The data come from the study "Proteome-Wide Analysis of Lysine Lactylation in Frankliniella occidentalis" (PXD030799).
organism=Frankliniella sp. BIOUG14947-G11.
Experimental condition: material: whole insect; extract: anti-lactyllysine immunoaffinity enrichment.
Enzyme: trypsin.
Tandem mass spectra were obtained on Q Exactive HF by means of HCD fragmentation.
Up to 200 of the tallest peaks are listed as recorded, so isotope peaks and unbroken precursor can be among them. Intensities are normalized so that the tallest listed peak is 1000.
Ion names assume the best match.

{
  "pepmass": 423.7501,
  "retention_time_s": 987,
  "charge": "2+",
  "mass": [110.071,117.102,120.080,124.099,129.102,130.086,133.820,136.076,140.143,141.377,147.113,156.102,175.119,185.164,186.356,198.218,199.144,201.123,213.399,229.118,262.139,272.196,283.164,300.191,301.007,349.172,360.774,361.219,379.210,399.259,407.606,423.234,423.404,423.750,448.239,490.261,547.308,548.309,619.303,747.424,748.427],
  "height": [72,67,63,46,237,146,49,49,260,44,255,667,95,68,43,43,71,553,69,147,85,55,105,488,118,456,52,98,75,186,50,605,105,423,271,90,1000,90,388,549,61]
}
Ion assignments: 147.113: y1 +K, 262.139: y2 +D, 349.172: y3 +S, 448.239: y4 +V, 547.308: y5 +V, 747.424: y6 +K[Lactyl], 300.191: b2 +VK[Lactyl], 399.259: b3 +V, 129.102: y1-H2O, 130.086: y1-NH3, 283.164: b2-NH3, 272.196: a2, 423.750: precursor^2, 199.144: VV internal, 548.309: y5+i, 748.427: y6+i
First choice: VK[Lactyl]VVSDK
Chance of being right: 90%
Modifications: lactylation on K2
Matched intensity: 53%
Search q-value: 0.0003
Residues whose order the peaks leave open: none